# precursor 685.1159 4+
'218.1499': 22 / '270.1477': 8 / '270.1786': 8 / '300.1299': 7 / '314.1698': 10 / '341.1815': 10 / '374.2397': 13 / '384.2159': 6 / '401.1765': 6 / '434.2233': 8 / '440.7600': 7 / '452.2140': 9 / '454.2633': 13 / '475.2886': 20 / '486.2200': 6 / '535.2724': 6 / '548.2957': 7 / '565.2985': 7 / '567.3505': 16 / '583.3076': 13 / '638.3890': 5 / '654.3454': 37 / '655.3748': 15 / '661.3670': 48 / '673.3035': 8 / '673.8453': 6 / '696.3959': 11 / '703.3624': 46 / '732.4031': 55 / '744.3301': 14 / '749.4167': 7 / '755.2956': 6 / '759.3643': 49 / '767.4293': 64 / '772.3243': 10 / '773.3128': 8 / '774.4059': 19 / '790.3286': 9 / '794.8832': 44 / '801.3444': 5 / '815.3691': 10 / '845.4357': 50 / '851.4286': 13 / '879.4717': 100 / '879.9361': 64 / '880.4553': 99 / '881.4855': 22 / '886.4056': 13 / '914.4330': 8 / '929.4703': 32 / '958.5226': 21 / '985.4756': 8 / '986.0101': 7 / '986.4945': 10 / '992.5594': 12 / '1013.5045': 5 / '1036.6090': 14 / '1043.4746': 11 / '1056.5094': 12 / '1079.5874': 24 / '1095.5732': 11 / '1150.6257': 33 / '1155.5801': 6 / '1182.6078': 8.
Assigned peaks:
218.1499,y2
434.2233,y4
535.2724,y5
703.3624,y7
774.4059,y8
845.4357,y9
958.5226,y10
1095.5732,y11
548.2957,y11^2
1182.6078,y12
759.3643,y15^2
794.8832,y16^2
851.4286,y17^2
879.9361,y18^2
929.4703,y19^2
986.0101,y20^2
314.1698,b3
583.3076,b6
654.3454,b7
767.4293,b8
1036.6090,b11
565.2985,b6-H2O
749.4167,b8-H2O
270.1786,internal IVG
341.1815,internal PTAA
454.2633,internal PTAAL
486.2200,internal PATTD
567.3505,internal PTAALI
Interpretation: LAEPTAALIVGLAGDYSHIAAPATTDAK [0.99]
PTMs: none
Molecular formula: C122H197N31O40
Theoretical neutral mass: 2736.4334 Da
Precursor mass error: +0.4 ppm
Bonds covered: 18 of 27
Organism: Paracoccus denitrificans
Observed mass: 2736.434 Da

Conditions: Sample from Paracoccus denitrificans SD1. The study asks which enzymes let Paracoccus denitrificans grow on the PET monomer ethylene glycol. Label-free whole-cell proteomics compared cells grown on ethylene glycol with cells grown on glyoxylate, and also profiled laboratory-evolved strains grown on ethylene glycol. Recorded for this sample: material: cells. Digested with trypsin. Run on Orbitrap Exploris 480, fragmented with HCD.